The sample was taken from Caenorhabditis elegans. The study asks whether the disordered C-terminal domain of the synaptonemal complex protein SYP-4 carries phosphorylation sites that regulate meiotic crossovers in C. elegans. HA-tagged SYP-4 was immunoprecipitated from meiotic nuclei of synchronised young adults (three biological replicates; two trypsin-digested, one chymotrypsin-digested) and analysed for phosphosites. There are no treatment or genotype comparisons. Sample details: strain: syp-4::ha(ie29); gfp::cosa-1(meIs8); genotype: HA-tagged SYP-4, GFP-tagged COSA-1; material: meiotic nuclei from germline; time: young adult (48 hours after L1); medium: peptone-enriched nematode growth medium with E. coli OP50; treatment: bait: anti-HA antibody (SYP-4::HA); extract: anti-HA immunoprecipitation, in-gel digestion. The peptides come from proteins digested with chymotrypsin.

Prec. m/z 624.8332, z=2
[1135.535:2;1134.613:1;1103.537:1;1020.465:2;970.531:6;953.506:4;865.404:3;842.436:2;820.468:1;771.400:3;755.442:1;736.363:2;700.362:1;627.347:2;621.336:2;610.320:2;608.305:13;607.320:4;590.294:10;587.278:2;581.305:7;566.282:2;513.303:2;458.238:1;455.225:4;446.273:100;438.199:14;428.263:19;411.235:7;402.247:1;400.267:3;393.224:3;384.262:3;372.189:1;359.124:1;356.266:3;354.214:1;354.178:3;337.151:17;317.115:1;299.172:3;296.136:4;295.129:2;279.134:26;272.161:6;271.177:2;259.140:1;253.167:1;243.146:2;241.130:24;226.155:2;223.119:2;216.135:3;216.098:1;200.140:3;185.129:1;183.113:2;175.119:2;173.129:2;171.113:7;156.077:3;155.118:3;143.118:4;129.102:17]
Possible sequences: {"KAAIENKTNPY": "very strong"}
Theoretical neutral mass: 1247.6510 Da | Share of listed intensity explained: 16% | Species: Caenorhabditis elegans | Termini: one end was not made by the enzyme | Order taken from the database: K1-A2, T8-N9, P10-Y11
Identified fragments:
[1135.535:2 unknown;1134.613:1 unknown;1103.537:1 y10-NH3;1020.465:2 unknown;970.531:6 b9;953.506:4 b9-NH3;865.404:3 y7;842.436:2 unknown;820.468:1 unknown;771.400:3 unknown;755.442:1 b7;736.363:2 y6;700.362:1 unknown;627.347:2 b6;621.336:2 unknown;610.320:2 b6-NH3;608.305:13 unknown;607.320:4 unknown;590.294:10 unknown;587.278:2 unknown;581.305:7 unknown;566.282:2 unknown;513.303:2 b5;458.238:1 unknown;455.225:4 unknown;446.273:100 unknown;438.199:14 unknown;428.263:19 unknown;411.235:7 unknown;402.247:1 unknown;400.267:3 unknown;393.224:3 unknown;384.262:3 b4;372.189:1 unknown;359.124:1 unknown;356.266:3 a4;354.214:1 unknown;354.178:3 unknown;337.151:17 unknown;317.115:1 unknown;299.172:3 unknown;296.136:4 unknown;295.129:2 unknown;279.134:26 y2;272.161:6 unknown;271.177:2 b3;259.140:1 unknown;253.167:1 b3-H2O;243.146:2 unknown;241.130:24 unknown;226.155:2 unknown;223.119:2 unknown;216.135:3 unknown;216.098:1 unknown;200.140:3 b2;185.129:1 unknown;183.113:2 b2-NH3;175.119:2 unknown;173.129:2 unknown;171.113:7 unknown;156.077:3 unknown;155.118:3 unknown;143.118:4 unknown;129.102:17 unknown]